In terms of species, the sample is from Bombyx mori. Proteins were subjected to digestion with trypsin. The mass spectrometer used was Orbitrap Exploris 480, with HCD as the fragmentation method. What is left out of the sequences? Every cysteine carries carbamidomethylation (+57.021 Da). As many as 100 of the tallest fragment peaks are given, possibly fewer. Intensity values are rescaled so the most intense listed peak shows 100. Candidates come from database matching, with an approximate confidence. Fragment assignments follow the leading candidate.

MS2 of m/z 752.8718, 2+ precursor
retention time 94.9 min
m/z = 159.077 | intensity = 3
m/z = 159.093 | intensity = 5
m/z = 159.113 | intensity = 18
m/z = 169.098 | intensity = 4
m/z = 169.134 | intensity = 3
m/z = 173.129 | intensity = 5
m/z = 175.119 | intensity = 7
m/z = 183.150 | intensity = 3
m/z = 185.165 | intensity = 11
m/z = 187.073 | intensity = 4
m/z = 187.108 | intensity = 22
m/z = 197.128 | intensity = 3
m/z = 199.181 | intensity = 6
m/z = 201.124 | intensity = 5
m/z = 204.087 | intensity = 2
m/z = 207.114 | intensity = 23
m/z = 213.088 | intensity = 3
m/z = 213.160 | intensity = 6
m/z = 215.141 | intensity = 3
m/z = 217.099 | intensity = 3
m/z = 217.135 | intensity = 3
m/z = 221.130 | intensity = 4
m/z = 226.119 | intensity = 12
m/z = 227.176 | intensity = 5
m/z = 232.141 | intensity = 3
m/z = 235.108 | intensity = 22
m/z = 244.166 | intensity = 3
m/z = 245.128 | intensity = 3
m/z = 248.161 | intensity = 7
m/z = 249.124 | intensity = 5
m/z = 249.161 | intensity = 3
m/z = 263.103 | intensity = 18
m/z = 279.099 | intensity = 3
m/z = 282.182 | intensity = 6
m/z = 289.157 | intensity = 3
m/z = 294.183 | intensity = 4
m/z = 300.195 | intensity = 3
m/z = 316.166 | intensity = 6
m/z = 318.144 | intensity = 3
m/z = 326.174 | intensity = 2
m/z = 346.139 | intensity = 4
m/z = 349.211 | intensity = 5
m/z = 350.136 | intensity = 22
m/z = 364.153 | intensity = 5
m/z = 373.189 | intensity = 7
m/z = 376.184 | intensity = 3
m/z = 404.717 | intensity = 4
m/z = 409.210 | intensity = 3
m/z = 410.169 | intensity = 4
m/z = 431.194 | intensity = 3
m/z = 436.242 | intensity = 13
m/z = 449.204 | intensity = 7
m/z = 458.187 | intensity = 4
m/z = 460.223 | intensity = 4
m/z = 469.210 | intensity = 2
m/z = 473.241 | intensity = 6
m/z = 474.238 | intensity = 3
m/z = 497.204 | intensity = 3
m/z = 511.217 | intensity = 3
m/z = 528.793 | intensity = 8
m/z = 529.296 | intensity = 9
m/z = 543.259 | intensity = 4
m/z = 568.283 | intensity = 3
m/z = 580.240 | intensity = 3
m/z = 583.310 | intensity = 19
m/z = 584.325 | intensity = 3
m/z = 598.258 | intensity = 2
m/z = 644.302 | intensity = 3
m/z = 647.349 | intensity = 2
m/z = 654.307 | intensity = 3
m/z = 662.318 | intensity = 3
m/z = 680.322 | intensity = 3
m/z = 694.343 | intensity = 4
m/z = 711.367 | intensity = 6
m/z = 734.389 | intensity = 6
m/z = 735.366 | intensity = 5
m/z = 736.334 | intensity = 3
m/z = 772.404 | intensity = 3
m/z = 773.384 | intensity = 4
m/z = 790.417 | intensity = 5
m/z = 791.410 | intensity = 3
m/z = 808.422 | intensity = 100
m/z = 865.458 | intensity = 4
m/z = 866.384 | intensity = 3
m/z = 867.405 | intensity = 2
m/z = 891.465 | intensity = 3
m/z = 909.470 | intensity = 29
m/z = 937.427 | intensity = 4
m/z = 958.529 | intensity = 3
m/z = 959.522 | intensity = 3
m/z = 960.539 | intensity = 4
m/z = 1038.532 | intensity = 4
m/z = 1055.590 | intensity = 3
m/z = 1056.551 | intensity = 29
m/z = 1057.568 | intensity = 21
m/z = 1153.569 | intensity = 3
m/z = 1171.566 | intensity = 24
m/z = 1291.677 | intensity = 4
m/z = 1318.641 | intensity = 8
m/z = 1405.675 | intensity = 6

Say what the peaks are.
- y2 +TK, 248.161
- y3 +T, 349.211
- y4 +S, 436.242
- y5 +F, 583.310
- y6 +Q, 711.367
- y7 +P, 808.422
- y7++, 404.717
- y8 +T, 909.470
- y10 +DF, 1171.566
- y11 +F, 1318.641
- y12 +S, 1405.675
- b2 +VS, 187.108
- b4 +FD, 449.204
- y6-NH3, 694.343
- y7-H2O, 790.417
- y8-H2O, 891.465
- y9-H2O, 1038.532
- b2-H2O, 169.098
- b3-H2O, 316.166
- b4-H2O, 431.194
- a2, 159.113
- int SF-CO, 207.114
- int SF-H2O, 217.099
- int FT-CO, 221.130
- int PQ, 226.119
- int SF, 235.108
- int FT, 249.124
- int FD, 263.103
- int DFT-H2O, 346.139
- int SFD, 350.136
- int DFT, 364.153
- int PQF, 373.189
- int PQFS, 460.223
- int FTPQ, 474.238
- int SFDF, 497.204
- int FDFT, 511.217
- int PQFSTT, 662.318

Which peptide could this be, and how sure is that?
VSFDFTPQFSTTK
Probability correct: 99%

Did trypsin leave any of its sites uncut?
No missed sites.

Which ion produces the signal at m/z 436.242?
You are looking at y4 at m/z 436.242, which corresponds to the last 4 residues (STTK), charge 1+.

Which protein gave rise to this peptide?
Niemann-Pick disease type-C2 like protein (NPC2a, Q69FX2), residues 62 to 74 (other genes whose proteins hold it: 2).

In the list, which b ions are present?
b2 and b4.